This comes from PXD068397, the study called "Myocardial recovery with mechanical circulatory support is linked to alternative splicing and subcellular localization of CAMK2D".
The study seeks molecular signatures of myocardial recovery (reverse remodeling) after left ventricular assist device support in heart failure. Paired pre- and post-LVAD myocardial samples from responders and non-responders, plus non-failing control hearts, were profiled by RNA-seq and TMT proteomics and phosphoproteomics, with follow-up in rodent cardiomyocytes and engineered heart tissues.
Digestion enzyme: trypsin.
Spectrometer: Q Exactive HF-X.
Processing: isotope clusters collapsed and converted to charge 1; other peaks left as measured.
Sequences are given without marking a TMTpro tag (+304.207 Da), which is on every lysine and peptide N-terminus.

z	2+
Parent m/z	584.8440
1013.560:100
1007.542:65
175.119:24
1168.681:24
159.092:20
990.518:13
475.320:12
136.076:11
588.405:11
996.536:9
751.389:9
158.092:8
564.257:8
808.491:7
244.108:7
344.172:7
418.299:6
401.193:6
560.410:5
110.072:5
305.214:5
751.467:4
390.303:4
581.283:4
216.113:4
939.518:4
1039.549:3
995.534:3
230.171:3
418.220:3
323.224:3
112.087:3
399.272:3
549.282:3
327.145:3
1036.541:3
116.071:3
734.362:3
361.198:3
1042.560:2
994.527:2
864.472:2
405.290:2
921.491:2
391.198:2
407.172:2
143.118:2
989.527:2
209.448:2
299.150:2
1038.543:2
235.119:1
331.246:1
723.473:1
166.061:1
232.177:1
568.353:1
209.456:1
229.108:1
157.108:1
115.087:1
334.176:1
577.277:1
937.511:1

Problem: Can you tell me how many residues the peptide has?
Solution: It has 7 residues.

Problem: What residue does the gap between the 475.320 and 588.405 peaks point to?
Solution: A difference of 113.085 is observed; it matches leucine or isoleucine (L/I), residue mass 113.084.

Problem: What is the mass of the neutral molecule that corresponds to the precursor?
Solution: Neutral mass = 2 × (m/z − 1.00728) = 1167.673 Da.

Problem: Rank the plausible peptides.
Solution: IGIYGWR
Match confidence: almost certain, 99%

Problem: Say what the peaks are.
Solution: y1+ at 175.119, y2+ at 361.198, y3+ at 418.220, y4+ at 581.283, y6+ at 751.389, b1+ at 418.299, b2+ at 475.320, b3+ at 588.405, b4+ at 751.467, b5+ at 808.491, y1-H2O+ at 157.108, y1-NH3+ at 158.092, y2-NH3+ at 344.172, y3-NH3+ at 401.193, y4-NH3+ at 564.257, y6-NH3+ at 734.362, a1+ at 390.303, a3+ at 560.410, a4+ at 723.473, p+ at 1168.681, internal GIY at 334.176, internal GIYG at 391.198, internal YGW at 407.172, imm R-NH3 at 112.087, imm Y at 136.076, imm W at 159.092, whole tag at 305.214